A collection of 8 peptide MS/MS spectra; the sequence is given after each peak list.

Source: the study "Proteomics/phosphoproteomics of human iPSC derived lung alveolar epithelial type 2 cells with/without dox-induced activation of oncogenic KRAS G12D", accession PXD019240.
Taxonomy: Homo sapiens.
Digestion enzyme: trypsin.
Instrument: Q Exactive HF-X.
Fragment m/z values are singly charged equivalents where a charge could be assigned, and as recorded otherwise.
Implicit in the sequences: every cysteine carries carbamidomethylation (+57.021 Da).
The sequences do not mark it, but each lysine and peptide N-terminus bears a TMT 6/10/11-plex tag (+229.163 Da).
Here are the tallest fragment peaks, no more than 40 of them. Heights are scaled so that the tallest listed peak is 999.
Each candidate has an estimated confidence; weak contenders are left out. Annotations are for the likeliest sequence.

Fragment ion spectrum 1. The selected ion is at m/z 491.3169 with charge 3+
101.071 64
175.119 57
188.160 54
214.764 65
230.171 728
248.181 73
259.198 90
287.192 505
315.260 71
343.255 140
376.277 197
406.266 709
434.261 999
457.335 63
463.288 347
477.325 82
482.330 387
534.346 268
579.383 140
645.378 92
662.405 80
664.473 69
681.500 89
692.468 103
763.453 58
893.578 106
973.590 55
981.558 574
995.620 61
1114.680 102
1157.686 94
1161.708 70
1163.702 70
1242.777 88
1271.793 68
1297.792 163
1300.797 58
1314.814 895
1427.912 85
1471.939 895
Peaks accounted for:
- y1, 376.277
- y2, 477.325
- y3, 534.346
- y4, 662.405
- y5, 763.453
- y7, 973.590
- b1, 343.255
- b7, 995.620
- y4-17, 645.378
- b2-17, 482.330
- b3-17, 579.383
- b4-17, 692.468
- a1, 315.260
- precursor, 1471.939
- imm Q, 101.071
- whole tag, 230.171
Peptide: IRPLTQGTK
Confidence in the match: 0.99
Could also be: none close
Molecular formula: C60[13C]8H120N16[15N]2O17 | Precursor error: +0.1 ppm | Cleavages seen: 7 of 8

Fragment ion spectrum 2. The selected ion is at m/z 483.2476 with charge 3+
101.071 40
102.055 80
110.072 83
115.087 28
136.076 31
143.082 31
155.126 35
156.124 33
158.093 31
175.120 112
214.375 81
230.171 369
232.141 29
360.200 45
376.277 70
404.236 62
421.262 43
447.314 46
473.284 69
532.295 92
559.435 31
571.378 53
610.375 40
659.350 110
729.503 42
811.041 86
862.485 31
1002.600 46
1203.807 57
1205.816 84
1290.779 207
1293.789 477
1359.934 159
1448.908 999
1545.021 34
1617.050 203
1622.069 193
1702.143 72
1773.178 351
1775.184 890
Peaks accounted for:
- y1, 175.120
- y2, 232.141
- y3, 360.200
- y4, 473.284
- y6, 659.350
- b2, 404.236
- b3, 532.295
- y1-17, 158.093
- imm Q, 101.071
- imm E, 102.055
- whole tag, 230.171
Peptide: SSQEQGELQGR
Confidence in the match: 0.90
Could also be: none close
Molecular formula: C55[13C]4H99N18[15N]O23 | Precursor error: -3.9 ppm | Cleavages seen: 7 of 10

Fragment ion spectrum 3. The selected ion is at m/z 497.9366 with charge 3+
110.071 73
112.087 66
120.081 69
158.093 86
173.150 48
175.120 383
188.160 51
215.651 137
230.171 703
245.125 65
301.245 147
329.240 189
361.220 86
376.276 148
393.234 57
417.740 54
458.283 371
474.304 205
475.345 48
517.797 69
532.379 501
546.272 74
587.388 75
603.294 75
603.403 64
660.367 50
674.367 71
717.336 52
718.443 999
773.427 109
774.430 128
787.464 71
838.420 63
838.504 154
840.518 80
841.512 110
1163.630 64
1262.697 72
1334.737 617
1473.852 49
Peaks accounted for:
- y1, 175.120
- y3, 361.220
- y4, 474.304
- y5, 587.388
- b4, 546.272
- b5, 603.294
- b6, 717.336
- y1-17, 158.093
- y2-17, 245.125
- imm R-17, 112.087
- whole tag, 230.171
Peptide: DGGSGNSTIIVSR
Confidence in the match: 0.99
Could also be: none close
Molecular formula: C58[13C]4H107N18[15N]O23 | Precursor error: -0.8 ppm | Cleavages seen: 7 of 12

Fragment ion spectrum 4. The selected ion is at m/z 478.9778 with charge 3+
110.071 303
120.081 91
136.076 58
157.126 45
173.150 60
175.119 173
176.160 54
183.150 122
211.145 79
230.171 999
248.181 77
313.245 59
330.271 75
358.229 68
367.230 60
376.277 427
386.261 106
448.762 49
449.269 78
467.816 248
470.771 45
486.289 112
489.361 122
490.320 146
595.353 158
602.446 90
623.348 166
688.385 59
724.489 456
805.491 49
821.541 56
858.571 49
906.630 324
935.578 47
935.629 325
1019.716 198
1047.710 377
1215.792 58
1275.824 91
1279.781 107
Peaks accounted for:
- y1, 376.277
- y2, 489.361
- y3, 602.446
- b1, 358.229
- b2, 486.289
- b3, 623.348
- a3, 595.353
- imm H, 110.071
- whole tag, 230.171
Peptide: QQHPLILK
Confidence in the match: 0.99
Could also be: none close
Molecular formula: C61[13C]8H117N15[15N]2O15 | Precursor error: -0.6 ppm | Cleavages seen: 6 of 7

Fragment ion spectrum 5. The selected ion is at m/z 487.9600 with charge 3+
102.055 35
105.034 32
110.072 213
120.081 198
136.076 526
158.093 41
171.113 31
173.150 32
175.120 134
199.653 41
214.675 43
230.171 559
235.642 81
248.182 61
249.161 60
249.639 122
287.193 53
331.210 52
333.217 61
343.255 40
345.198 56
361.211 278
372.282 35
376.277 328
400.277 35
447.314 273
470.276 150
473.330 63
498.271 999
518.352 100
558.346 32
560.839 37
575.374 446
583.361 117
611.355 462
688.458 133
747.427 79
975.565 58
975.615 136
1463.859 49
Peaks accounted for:
- y1, 376.277
- y2, 447.314
- y3, 518.352
- y4, 575.374
- y5, 688.458
- b1, 361.211
- b2, 498.271
- b2(2+), 249.639
- b3, 611.355
- y4-17, 558.346
- a1, 333.217
- a2, 470.276
- a3, 583.361
- int. LG, 171.113
- imm H, 110.072
- imm Y, 136.076
- whole tag, 230.171
Peptide: MHLYLGAAK
Confidence in the match: 0.99
Could also be: none close
Molecular formula: C62[13C]8H114N14[15N]2O15S | Precursor error: +0.2 ppm | Cleavages seen: 8 of 8

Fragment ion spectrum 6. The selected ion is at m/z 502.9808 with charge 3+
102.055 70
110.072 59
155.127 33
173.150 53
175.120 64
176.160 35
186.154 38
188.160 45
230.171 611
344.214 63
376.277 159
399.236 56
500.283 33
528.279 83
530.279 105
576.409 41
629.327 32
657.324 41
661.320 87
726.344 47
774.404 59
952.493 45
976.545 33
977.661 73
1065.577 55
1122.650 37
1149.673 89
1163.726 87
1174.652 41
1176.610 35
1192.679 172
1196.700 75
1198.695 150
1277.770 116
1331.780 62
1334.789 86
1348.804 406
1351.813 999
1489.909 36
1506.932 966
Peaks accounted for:
- y1, 376.277
- y4, 977.661
- y6, 1163.726
- b1, 344.214
- b3, 530.279
- b4, 661.320
- b5, 774.404
- precursor, 1506.932
- imm E, 102.055
- whole tag, 230.171
Peptide: NGEMIKK
Confidence in the match: 0.90
Could also be: none close
Molecular formula: C58[13C]12H122N13[15N]3O17S | Precursor error: -0.2 ppm | Cleavages seen: 5 of 6

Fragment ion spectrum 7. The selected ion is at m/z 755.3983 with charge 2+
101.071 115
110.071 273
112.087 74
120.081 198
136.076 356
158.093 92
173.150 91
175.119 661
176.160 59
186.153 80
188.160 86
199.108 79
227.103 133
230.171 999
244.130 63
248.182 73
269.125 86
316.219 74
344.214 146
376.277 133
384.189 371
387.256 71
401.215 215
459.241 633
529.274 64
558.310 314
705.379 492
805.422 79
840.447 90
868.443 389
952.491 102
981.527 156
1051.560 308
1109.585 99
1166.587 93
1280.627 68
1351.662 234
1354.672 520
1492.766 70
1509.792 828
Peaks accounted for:
- y1, 175.119
- y3, 401.215
- y4, 529.274
- y6, 805.422
- y7, 952.491
- y8, 1051.560
- y9, 1166.587
- b1, 344.214
- b2, 459.241
- b3, 558.310
- b4, 705.379
- b5, 868.443
- b6, 981.527
- b7, 1109.585
- y1-17, 158.093
- y3-17, 384.189
- a1, 316.219
- a5, 840.447
- precursor, 1509.792
- int. PE-28, 199.108
- int. PE, 227.103
- imm Q, 101.071
- imm R-17, 112.087
- imm F, 120.081
- imm Y, 136.076
- whole tag, 230.171
Peptide: NDVFYLQPER
Confidence in the match: 0.99
Could also be: none close
Molecular formula: C66[13C]4H105N16[15N]O20 | Precursor error: -0.4 ppm | Cleavages seen: 8 of 9

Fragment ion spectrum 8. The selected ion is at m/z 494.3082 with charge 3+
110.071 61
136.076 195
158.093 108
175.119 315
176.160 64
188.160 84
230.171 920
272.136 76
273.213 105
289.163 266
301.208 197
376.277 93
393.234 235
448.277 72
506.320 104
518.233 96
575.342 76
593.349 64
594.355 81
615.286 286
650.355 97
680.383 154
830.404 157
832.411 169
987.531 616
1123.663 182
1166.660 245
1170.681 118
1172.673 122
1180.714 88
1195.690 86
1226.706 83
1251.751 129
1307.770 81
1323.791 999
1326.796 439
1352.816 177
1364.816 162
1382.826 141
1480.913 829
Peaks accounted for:
- y1, 376.277
- y6, 1180.714
- b1, 301.208
- b2, 448.277
- a1, 273.213
- precursor, 1480.913
- whole tag, 230.171
Peptide: AFNKGEK
Confidence in the match: 0.90
Could also be: none close
Molecular formula: C59[13C]12H116N13[15N]3O17 | Precursor error: +0.7 ppm | Cleavages seen: 3 of 6